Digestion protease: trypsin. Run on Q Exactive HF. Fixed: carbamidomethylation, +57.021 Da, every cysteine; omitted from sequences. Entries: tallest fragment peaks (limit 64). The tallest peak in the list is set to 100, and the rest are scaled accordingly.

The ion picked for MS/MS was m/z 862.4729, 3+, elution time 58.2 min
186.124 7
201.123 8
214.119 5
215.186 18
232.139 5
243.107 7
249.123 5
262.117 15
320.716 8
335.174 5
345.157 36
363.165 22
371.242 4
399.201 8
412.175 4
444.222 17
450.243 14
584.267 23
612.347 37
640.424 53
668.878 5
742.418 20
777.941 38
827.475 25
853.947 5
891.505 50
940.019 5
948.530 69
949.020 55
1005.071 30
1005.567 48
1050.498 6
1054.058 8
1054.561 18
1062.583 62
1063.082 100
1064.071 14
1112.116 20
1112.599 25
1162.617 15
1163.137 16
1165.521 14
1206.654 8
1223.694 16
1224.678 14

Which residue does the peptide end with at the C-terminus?
R, that is, arginine.

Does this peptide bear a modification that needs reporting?
Modifications to report: none.

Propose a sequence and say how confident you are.
GGFTVDLNGAVAFLPGSQVDIRPVR (fairly high, 90%)

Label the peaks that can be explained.
- 186.12: y3++
- 201.12: int. TV
- 243.11: int. NGA
- 249.12: int. FT
- 262.12: b3+
- 320.72: y5++
- 335.17: a4+
- 345.16: b4-H2O+
- 363.17: b4+
- 371.24: y3+
- 444.22: b5-H2O+
- 584.27: int. PGSQVD
- 612.35: y11++
- 640.42: y5+
- 668.88: y12++
- 742.42: y13++
- 777.94: y14++
- 827.48: y15++
- 891.51: y17++
- 940.02: y18-NH3++
- 948.53: y18++
- 1005.07: y19++
- 1005.57: y19++ M+1
- 1054.06: y20-NH3++
- 1054.56: y20-NH3++ M+1
- 1062.58: y20++
- 1063.08: y20++ M+1
- 1112.12: y21++
- 1206.65: y11-NH3+
- 1223.69: y11+